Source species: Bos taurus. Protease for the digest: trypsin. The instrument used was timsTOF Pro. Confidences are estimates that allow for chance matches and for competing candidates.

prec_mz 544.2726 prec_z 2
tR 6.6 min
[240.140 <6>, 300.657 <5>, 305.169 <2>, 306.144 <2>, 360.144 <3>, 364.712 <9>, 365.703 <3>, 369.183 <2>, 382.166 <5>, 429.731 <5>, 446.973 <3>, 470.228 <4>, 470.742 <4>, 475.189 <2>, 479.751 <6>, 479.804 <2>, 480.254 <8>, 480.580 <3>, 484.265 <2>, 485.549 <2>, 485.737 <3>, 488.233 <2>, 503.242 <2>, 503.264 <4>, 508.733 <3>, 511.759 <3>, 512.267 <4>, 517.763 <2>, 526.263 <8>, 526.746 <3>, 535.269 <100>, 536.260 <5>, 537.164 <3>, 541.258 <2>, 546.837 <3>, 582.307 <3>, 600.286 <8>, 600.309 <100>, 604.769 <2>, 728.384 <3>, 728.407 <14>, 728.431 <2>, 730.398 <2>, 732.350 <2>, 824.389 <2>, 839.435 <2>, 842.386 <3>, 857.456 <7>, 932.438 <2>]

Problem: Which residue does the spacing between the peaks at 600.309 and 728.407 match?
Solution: The spacing comes out at 128.098. That corresponds to lysine (K), residue mass 128.095.

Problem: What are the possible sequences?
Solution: ETEKPEQAR - 99%

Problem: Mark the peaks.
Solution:
p-H2O++: 535.269
y5: 600.309
y6: 728.407
y6++: 364.712
y7: 857.456
y8++: 479.751
y5++: 300.657
y4: 503.264
y8-H2O++: 470.742
b4-H2O: 470.228
b3: 360.144
y5-H2O: 582.307
b7: 842.386
y7-H2O: 839.435
b4: 488.233
b7-H2O: 824.389

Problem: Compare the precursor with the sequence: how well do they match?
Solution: The computed m/z is 544.2726; the error is therefore +0.1 ppm.